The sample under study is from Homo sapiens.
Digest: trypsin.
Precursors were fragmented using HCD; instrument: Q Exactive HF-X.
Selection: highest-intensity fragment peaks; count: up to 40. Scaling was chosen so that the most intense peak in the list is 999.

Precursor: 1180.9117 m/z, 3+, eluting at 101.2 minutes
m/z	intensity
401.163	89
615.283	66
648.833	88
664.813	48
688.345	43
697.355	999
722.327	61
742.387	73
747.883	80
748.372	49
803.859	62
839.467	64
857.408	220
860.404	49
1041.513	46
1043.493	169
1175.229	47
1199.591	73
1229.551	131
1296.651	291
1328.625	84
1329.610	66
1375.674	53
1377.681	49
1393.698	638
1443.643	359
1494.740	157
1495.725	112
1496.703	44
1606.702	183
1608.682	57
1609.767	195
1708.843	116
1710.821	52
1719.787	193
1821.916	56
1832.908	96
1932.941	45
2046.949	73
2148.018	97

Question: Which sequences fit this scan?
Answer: [-17.0265]-QFLRDVDWGEVDYLIVDTPPGTSDEHLSVVR
Confidence: 99%

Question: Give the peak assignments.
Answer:
int(GEVD)	401.163
b10 2+	615.283
y12 2+	648.833
b11 2+	664.813
y13-H2O 2+	688.345
y13 2+	697.355
b12 2+	722.327
b6	742.387
y14 2+	747.883
b13 2+	803.859
y7	839.467
b7	857.408
b14 2+	860.404
y9	1041.513
b8	1043.493
precursor-NH3 3+	1175.229
y11	1199.591
b10	1229.551
y12	1296.651
b11	1328.625
y13-H2O	1375.674
y13	1393.698
b12	1443.643
y14	1494.740
b13	1606.702
y15	1609.767
y16	1708.843
b14	1719.787
y17	1821.916
b15	1832.908
b17	2046.949
b18	2148.018

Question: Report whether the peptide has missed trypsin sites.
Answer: Yes, 1: after R4.

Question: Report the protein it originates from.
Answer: Cytosolic Fe-S cluster assembly factor NUBP1 (NUBP1, P53384), residues 155 to 185.